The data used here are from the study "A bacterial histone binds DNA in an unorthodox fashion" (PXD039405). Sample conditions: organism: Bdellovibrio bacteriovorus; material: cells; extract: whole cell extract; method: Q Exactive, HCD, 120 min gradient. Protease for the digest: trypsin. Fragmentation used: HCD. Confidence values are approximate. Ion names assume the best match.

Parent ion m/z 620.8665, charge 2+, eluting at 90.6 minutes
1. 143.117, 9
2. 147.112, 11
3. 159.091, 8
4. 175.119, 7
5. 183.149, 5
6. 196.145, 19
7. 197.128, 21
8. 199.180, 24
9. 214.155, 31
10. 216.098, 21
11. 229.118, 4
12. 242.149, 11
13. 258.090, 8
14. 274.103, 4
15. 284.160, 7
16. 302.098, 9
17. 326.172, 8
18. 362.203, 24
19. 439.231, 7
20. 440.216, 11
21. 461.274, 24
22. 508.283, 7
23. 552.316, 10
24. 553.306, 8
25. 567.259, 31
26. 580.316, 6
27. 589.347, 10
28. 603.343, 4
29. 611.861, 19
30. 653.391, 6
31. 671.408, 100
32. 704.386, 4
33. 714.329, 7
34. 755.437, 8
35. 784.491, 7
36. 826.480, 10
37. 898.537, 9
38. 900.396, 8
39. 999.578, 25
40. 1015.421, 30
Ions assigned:
  147.112 y1 +K
  362.203 y4 +GGT
  461.274 y5 +V
  671.408 y7 +PI
  784.491 y8 +I
  898.537 y9 +N
  999.578 y10 +T
  242.149 b2 +QI
  653.391 y7-H2O
  326.172 b3-NH3
  439.231 b4-H2O
  440.216 b4-NH3
  552.316 b5-H2O
  553.306 b5-NH3
  214.155 a2
  611.861 precursor-H2O 2+
  216.098 int. TN
Ranked matches:
  QITNIPIVGGTK, probability 99%
Modified residues: none | Calculated mass: 1239.7187 Da | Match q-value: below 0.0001 | From protein: Fe3+-siderophores ABC transporter protein (B9G79_07290, A0A1Z3N7E0) | Position in protein: 55-66 | Taxon: Bdellovibrio bacteriovorus | Observed mass: 1239.718 Da | Residues whose order the peaks leave open: Q1-I2, P6-I7, G9-T11